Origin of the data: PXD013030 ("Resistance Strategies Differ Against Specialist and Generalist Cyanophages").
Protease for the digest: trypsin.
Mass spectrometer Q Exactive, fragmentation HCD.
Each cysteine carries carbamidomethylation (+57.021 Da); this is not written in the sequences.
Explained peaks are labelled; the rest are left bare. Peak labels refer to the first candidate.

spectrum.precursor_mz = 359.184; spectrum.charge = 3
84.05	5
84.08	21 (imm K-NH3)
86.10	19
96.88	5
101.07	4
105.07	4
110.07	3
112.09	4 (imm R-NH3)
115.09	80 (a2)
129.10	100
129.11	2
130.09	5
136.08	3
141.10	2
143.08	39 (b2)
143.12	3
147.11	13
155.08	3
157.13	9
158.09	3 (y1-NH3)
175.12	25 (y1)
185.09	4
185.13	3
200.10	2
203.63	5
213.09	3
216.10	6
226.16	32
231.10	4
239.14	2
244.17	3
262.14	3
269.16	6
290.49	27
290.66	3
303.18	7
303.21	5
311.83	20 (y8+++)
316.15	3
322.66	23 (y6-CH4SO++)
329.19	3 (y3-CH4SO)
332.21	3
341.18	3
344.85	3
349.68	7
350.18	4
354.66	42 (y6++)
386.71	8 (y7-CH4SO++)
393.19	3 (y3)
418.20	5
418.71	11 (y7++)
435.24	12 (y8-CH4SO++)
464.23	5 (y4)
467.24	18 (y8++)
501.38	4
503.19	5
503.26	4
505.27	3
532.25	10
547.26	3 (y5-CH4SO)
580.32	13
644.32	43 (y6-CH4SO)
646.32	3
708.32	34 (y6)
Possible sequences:
* AAPKPM[+15.9949]AAM[+15.9949]R, secure, 99%
Theoretical neutral mass: 1074.5314 Da
Share of listed intensity explained: 52%
Bonds covered: 6 of 9
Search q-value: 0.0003
Observed mass: 1074.530 Da
Stretches of unproven order: P5-M6, A8-M9